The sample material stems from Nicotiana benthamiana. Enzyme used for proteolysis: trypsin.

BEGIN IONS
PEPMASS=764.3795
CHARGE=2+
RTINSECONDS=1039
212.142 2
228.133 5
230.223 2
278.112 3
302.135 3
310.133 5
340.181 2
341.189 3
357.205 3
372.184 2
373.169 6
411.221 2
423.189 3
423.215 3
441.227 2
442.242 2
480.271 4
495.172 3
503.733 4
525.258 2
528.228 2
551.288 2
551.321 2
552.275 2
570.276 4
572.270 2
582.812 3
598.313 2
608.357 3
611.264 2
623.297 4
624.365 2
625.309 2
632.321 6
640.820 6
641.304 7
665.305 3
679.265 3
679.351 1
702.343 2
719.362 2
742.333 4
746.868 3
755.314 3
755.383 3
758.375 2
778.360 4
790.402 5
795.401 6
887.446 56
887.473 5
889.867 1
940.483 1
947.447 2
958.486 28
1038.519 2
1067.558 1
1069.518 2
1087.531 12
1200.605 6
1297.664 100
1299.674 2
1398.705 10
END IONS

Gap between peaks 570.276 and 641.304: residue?
Peak-to-peak difference 71.028; matches alanine (A), residue mass 71.037.

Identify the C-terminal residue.
K (lysine).

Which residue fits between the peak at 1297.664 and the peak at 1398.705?
A gap of 101.041 fits threonine (T), residue mass 101.048.

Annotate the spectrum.
632.321 (y5); 719.362 (y6); 790.402 (y7); 887.446 (y8); 958.486 (y9); 1087.531 (y10); 1200.605 (y11); 1297.664 (y12); 1398.705 (y13); 441.227 (b4); 570.276 (b5); 641.304 (b6); 372.184 (y3-H2O); 373.169 (y3-NH3); 702.343 (y6-NH3); 940.483 (y9-H2O); 1069.518 (y10-H2O); 640.820 (y12-NH3^2); 552.275 (b5-H2O); 623.297 (b6-H2O); 755.383 (precursor-H2O^2); 411.221 (int(PIEA))

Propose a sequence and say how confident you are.
  ETPIEAPASEIQDK	confident

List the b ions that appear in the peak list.
b4, b5 and b6.